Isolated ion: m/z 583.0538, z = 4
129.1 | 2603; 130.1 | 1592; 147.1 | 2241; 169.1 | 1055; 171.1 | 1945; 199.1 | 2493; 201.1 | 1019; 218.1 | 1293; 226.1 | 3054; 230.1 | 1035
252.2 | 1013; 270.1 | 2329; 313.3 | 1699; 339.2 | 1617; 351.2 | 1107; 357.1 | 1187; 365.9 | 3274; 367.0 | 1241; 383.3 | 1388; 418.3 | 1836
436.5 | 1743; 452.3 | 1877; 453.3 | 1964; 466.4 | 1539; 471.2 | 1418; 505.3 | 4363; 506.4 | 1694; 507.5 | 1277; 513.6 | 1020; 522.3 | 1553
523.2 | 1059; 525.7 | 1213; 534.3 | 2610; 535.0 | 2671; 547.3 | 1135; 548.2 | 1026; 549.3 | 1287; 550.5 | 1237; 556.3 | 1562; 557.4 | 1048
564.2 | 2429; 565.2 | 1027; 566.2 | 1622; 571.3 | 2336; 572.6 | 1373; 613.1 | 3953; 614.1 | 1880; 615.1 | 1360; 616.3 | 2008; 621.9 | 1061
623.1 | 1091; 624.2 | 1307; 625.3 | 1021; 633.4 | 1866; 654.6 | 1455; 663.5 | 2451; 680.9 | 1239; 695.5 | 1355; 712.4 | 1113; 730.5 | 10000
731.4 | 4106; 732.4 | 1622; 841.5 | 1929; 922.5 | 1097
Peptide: TPALS[Phospho]PQRPLTTQQPQSGTLK, 75%; TPALSPQRPLT[Phospho]TQQPQSGTLK, 15%; TPALSPQRPLTT[Phospho]QQPQSGTLK, 5%
Protein: Synapsin-2 (Syn2, Q64332) | Observed mass: 2328.186 Da
Peak labels for the first candidate:
y7: 730.5
y5: 505.3
y7 isotope: 731.4
b11-H2O++: 613.1
y7++: 365.9
y1-H2O: 129.1
b2: 199.1
b12-H2O++: 663.5
b10++: 571.3
b3: 270.1
y1: 147.1
y6-NH3: 616.3
y8-NH3: 841.5
b5-H3PO4: 452.3
y6: 633.4
y4: 418.3
y5 isotope: 506.4
b10-H3PO4++ or a5: 522.3
b4: 383.3
b6-H3PO4: 549.3
y7-H2O: 712.4
b11++: 621.9
b3-H2O: 252.2

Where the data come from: The sample originates from Mus musculus. The mass spectrometer used for acquisition was Orbitrap Fusion Lumos. The fragment scans are low resolution (about ±0.5 m/z).